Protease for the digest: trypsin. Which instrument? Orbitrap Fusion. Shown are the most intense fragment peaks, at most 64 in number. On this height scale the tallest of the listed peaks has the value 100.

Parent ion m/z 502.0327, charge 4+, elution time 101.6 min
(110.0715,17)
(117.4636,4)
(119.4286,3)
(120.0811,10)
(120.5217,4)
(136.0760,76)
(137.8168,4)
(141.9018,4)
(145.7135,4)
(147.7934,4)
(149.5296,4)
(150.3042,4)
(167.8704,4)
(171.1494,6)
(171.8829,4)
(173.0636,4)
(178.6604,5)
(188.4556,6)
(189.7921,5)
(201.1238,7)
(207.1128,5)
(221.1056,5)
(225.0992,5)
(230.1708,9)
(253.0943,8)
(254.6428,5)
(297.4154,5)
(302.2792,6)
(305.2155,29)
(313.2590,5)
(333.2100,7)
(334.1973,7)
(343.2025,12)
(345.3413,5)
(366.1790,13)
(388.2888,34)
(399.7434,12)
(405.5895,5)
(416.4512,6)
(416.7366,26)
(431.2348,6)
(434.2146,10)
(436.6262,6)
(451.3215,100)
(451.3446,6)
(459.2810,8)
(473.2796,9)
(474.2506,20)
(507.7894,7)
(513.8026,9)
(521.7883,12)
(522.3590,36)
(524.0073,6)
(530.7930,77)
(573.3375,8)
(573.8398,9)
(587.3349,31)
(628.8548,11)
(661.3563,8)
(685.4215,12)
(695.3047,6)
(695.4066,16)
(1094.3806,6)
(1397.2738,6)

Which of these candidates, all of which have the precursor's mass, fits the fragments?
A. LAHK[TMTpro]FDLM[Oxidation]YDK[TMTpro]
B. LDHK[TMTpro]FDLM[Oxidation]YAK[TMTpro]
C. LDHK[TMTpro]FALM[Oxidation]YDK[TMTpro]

LDHK[TMTpro]FDLM[Oxidation]YAK[TMTpro], listed as B.

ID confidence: 99%
Peak labels:
110.0715 imm(H)
120.0811 imm(F)
136.0760 imm(Y)
201.1238 a2
225.0992 int DH-CO
253.0943 int DH
305.2155 tag ion
366.1790 b3
399.7434 b4²⁺
416.7366 y4²⁺
451.3215 y1
473.2796 b5²⁺
521.7883 b6-H2O²⁺
522.3590 y2
530.7930 b6²⁺
587.3349 b7²⁺
685.4215 y3
695.4066 int K[TMTpro]FD